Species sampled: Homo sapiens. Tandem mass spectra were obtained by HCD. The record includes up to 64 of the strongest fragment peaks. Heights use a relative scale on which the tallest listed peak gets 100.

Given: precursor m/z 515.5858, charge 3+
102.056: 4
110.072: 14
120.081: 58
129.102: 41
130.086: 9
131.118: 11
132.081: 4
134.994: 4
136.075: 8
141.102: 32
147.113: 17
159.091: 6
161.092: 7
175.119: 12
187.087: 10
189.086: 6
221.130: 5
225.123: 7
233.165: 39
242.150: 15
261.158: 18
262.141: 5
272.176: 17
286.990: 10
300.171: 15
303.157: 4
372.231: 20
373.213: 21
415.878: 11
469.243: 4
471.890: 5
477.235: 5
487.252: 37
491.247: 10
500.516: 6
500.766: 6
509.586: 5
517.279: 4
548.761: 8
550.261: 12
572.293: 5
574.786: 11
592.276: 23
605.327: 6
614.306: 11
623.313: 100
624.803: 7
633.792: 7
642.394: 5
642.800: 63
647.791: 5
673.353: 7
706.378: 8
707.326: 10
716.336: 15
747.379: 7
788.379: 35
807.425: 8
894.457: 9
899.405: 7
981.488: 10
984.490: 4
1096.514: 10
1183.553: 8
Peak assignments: y1 +K 147.113, y4 +ENS 477.235, y5 +K 605.327, y6 +T 706.378, y7 +T 807.425, y8 +S 894.457, y9 +S 981.488, y9(2+) 491.247, y10 +D 1096.514, y10(2+) 548.761, y11 +S 1183.553, y11(2+) 592.276, y12(2+) +T 642.800, y13(2+) +F 716.336, b2 +LF 261.158, y1-H2O 129.102, y1-NH3 130.086, y12-H2O(2+) 633.792, y13-H2O(2+) 707.326, b12-NH3(2+) 647.791, a2 233.165, prec-H2O(3+) 509.586, imm. E 102.056, imm. F 120.081
Proposed peptide: LFTSDSSTTKENSK [99%]
PTMs: none
Chemical formula: C64H105N17O27
Calculated monoisotopic mass: 1543.7366 Da
Precursor error: -0.7 ppm
Cleavages seen: 11 of 13
Organism: Homo sapiens
Measured neutral mass: 1543.736 Da
Residues the ladder does not order: E11-S13